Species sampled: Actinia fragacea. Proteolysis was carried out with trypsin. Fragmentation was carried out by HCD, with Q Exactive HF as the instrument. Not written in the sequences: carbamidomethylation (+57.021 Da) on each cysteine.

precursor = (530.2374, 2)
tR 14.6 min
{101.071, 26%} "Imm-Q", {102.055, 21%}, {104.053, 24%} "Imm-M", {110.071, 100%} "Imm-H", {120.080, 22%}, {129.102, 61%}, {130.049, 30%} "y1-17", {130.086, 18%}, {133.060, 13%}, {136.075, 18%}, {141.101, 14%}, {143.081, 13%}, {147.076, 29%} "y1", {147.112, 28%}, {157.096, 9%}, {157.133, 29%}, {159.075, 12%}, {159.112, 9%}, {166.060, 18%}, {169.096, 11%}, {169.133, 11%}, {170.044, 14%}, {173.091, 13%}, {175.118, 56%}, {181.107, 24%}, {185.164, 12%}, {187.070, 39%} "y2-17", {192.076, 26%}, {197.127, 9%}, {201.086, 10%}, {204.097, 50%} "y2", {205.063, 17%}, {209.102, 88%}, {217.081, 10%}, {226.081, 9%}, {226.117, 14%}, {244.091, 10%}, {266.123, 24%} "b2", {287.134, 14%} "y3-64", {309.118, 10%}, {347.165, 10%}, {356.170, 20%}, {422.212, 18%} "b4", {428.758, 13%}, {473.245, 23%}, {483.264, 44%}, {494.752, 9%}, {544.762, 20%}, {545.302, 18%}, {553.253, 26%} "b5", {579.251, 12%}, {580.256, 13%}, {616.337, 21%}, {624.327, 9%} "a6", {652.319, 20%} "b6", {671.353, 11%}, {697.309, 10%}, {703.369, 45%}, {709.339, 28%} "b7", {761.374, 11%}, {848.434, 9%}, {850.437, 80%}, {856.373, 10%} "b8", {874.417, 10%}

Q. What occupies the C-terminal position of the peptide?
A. Q, that is, glutamine.

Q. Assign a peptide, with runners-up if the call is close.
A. {"HQGVMVGM(+15.99)GQ": "very strong, 99%"}

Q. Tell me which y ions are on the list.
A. y1 and y2.

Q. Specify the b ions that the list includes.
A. b2, b4, b5, b6, b7 and b8.

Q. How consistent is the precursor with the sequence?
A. From the calculated m/z, 530.2391, an error of -3.3 ppm follows.

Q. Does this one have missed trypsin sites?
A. Zero missed sites.